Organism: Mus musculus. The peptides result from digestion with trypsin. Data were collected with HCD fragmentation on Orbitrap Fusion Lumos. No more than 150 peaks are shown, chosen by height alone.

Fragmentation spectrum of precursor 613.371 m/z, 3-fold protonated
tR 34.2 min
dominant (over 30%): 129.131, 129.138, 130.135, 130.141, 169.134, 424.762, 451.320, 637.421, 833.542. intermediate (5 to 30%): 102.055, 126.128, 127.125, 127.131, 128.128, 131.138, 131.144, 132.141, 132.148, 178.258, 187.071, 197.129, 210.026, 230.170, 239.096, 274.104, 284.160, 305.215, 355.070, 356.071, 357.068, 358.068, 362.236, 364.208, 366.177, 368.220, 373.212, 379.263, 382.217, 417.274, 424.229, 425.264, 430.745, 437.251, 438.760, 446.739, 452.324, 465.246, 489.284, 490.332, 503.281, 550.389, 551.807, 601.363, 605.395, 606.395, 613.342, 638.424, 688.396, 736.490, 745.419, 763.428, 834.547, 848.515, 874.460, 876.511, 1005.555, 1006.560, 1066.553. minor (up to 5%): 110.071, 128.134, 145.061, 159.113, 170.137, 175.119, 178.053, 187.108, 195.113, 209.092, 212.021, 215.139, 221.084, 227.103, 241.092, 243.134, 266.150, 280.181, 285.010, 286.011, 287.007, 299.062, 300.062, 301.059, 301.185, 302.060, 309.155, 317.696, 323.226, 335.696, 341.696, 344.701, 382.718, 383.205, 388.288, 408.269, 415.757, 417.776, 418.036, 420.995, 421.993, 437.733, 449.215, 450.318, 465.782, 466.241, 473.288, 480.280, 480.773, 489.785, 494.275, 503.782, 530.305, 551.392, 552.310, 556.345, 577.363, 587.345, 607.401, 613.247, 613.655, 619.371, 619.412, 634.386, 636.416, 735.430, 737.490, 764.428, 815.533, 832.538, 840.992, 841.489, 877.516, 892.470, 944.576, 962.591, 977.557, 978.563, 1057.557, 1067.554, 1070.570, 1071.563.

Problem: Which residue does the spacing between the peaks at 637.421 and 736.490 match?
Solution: That is a gap of 99.069, so it matches valine (V) (residue mass 99.068).

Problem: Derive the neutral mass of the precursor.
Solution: Take the m/z, subtract 1.00728, multiply what remains by 3, and you get 1837.091 Da.

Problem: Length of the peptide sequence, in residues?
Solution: A total of 12 residues.

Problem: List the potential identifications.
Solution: GK[TMTpro]SGEIEPVSVK[TMTpro], probability 99%

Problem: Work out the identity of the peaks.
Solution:
102.055	E immonium
126.128	reporter ion
127.125	reporter ion
127.131	reporter ion
128.128	reporter ion
128.134	reporter ion
129.131	reporter ion
129.138	reporter ion
130.135	reporter ion
130.141	reporter ion
131.138	reporter ion
131.144	reporter ion
132.141	reporter ion
132.148	reporter ion
145.061	int. SG
159.113	int. VS-CO
169.134	int. PV-CO
170.137	int. PV-CO isotope
187.071	int. GE
187.108	int. VS
197.129	int. PV
209.092	int. EP-H2O
215.139	int. EI-CO
227.103	int. EP
243.134	int. EI
266.150	int. PVS-H2O
274.104	int. SGE
280.181	b3-H2O^2
284.160	int. PVS
305.215	tag ion
317.696	b4^2
373.212	b5-H2O^2
382.217	b5^2
382.718	b5^2 isotope
408.269	y5-H2O^2
417.274	y5^2
417.776	y5^2 isotope
438.760	b6^2
451.320	y1
452.324	y1 isotope
473.288	y6-NH3^2
490.332	b2
494.275	b7-H2O^2
503.281	b7^2
503.782	b7^2 isotope
550.389	y2
551.392	y2 isotope
551.807	b8^2
552.310	b8^2 isotope
577.363	b3
619.412	y3-H2O
634.386	b4
637.421	y3
638.424	y3 isotope
735.430	a5
736.490	y4
737.490	y4 isotope
745.419	b5-H2O
763.428	b5
764.428	b5 isotope
815.533	y5-H2O
833.542	y5
834.547	y5 isotope
848.515	a6
876.511	b6
877.516	b6 isotope
944.576	y6-H2O
962.591	y6
977.557	a7
978.563	a7 isotope
1005.555	b7
1006.560	b7 isotope

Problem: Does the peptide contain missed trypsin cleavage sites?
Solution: Missed cleavages: 1; C-terminal to K2.